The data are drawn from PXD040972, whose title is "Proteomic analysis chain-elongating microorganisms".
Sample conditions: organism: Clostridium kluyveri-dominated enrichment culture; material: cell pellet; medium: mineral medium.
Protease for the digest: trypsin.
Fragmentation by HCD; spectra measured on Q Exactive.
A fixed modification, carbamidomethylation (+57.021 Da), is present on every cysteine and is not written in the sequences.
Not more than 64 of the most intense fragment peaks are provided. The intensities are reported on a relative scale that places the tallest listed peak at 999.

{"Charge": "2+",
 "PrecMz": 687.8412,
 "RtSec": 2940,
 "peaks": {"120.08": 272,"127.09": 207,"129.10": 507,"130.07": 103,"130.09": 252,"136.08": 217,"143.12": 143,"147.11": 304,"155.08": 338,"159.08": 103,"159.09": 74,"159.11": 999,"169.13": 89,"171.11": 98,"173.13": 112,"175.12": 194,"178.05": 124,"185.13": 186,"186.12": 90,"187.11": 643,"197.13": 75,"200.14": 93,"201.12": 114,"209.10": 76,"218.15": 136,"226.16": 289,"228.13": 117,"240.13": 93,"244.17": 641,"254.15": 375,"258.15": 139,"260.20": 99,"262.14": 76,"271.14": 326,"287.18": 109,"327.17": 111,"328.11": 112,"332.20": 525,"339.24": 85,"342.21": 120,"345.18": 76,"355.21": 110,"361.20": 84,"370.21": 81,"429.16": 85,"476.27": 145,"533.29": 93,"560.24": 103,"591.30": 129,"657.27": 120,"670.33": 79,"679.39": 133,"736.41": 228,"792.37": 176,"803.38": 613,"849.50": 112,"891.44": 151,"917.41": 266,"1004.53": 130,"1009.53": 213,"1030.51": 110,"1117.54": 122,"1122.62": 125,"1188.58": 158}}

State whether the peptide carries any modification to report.
No reportable modification.

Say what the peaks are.
147.11 = y1; 262.14 = y2; 476.27 = y4; 591.30 = y5; 803.38 = y7; 1030.51 = y9; 1117.54 = y10; 1188.58 = y11; 187.11 = b2; 258.15 = b3; 345.18 = b4; 129.10 = y1-H2O; 130.09 = y1-NH3; 240.13 = b3-H2O; 327.17 = b4-H2O; 159.11 = a2; 328.11 = int(PDD); 429.16 = int(PDDT); 657.27 = int(PDDTID)

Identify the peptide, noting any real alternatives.
SVASLNPDDTIDK
Confidence: 99%
Likely also present: GPVICIGPNIHAK (2+, m/z 688.38): 155.08 = b2; 218.15 = y2; 254.15 = b3; 355.21 = y3; 679.39 = y6; 849.50 = y8; 1009.53 = y9; 1122.62 = y10